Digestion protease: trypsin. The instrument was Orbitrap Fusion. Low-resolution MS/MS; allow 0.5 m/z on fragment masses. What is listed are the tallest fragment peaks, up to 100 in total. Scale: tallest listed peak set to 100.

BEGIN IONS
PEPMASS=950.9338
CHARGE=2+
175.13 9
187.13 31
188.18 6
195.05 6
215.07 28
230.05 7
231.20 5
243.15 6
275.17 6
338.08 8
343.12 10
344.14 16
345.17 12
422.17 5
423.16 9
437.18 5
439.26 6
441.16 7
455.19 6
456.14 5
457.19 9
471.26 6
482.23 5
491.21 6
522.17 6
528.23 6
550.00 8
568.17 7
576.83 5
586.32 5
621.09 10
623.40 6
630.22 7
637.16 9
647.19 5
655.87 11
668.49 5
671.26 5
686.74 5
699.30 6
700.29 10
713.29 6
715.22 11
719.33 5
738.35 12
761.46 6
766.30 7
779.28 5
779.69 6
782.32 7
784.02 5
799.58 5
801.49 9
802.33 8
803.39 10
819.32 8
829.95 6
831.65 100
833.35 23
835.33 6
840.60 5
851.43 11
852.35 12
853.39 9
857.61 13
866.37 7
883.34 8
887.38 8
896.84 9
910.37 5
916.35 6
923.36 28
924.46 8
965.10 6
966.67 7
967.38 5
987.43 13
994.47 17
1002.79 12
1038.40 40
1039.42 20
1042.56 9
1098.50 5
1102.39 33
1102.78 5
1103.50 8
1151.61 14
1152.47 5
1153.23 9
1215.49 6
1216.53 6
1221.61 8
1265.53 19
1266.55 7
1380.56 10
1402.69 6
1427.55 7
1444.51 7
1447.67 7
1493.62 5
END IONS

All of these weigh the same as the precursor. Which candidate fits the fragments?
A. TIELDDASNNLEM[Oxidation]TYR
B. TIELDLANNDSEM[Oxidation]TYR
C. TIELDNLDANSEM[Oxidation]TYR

Answer: C (TIELDNLDANSEM[Oxidation]TYR). Matching b and y ions: 10 for A, 12 for B and 17 for C.

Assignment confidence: high
Fragment matches: y9 at 1102.39, a2 at 187.13, b2 at 215.07, b3 at 344.14, y8 at 987.43, y5 at 715.22, y1 at 175.13, b4 at 457.19, y2 at 338.08, y6 at 802.33, b7-NH3 at 782.32, y12-NH3 at 1427.55, y4-H2O at 568.17, y7 at 916.35, y10 at 1215.49, y13 2+ at 779.28, y3-NH3 at 422.17, y4 at 586.32, b9-H2O at 967.38